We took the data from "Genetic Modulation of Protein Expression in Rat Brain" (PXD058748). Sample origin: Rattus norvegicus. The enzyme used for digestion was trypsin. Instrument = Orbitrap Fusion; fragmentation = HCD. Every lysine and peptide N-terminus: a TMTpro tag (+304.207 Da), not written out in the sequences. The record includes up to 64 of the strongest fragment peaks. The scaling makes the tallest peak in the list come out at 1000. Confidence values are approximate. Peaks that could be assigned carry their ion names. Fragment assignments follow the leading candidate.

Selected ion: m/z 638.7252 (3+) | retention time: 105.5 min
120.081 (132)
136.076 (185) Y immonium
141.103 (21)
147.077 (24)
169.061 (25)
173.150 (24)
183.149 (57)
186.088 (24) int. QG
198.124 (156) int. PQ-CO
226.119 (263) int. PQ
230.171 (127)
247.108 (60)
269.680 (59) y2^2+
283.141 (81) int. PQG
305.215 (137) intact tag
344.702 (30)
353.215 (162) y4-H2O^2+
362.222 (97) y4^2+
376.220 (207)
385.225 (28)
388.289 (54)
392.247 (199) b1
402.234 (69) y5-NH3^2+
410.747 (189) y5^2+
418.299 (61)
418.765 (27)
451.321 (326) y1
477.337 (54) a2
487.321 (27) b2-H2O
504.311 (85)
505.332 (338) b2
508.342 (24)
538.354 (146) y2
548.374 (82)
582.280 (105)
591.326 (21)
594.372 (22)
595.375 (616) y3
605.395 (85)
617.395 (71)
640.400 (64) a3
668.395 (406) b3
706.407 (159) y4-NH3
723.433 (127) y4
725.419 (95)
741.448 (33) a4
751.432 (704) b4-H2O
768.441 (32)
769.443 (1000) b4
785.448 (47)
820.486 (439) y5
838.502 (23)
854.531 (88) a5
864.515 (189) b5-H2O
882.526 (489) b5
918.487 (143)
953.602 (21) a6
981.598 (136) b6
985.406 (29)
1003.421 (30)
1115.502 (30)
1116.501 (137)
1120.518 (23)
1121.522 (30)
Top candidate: SLYTLVLPQGSK
How sure: almost certain, 99%
Mods: only the fixed ones
Formula: C76[13C]14H150N16[15N]4O24
Matched intensity: 78%
Cleavages seen: 11 of 11
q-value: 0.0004
Precursor neutral mass: 1913.154 Da
Stretches of unproven order: none